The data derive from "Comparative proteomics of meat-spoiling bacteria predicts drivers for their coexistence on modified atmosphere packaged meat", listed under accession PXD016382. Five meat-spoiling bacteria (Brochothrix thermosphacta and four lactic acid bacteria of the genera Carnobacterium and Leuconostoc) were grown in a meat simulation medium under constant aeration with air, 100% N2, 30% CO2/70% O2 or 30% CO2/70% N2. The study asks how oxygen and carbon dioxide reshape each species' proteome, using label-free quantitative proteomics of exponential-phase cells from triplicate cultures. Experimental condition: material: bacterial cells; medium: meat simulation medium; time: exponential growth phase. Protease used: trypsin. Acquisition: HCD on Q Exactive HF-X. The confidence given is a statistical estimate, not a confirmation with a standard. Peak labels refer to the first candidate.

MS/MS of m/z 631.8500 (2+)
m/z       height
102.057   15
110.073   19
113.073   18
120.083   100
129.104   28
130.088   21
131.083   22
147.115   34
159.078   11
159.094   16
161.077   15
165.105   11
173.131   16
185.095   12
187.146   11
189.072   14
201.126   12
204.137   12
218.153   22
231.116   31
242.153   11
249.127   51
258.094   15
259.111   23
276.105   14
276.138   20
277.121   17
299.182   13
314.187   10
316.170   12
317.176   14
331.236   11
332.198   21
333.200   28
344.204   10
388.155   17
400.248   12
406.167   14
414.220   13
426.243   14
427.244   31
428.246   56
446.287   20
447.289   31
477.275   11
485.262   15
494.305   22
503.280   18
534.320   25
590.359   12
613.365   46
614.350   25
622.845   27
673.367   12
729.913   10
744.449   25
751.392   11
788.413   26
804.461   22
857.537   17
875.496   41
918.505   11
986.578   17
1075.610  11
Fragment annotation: 102.057: a1, 110.073: immonium H, 120.083: immonium F, 129.104: y1-H2O, 130.088: y1-NH3, 147.115: y1, 201.126: y2-NH3, 218.153: y2, 249.127: a2, 259.111: b2-H2O, 277.121: b2, 331.236: y3, 388.155: b3-H2O, 406.167: b3, 414.220: internal-LHY, 477.275: y4-NH3, 494.305: y4, 622.845: p-H2O 2+, 744.449: y6, 751.392: b6-H2O, 857.537: y7, 986.578: y8
Proposed peptide: EFELLHYLAK 99%
Mods: none
Theoretical neutral mass: 1261.6707 Da
Precursor mass error: +11.7 ppm
Intensity explained: 40%
Bonds covered: 7 of 9
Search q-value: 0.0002
Order not shown by the fragments: E1-F2, L5-H6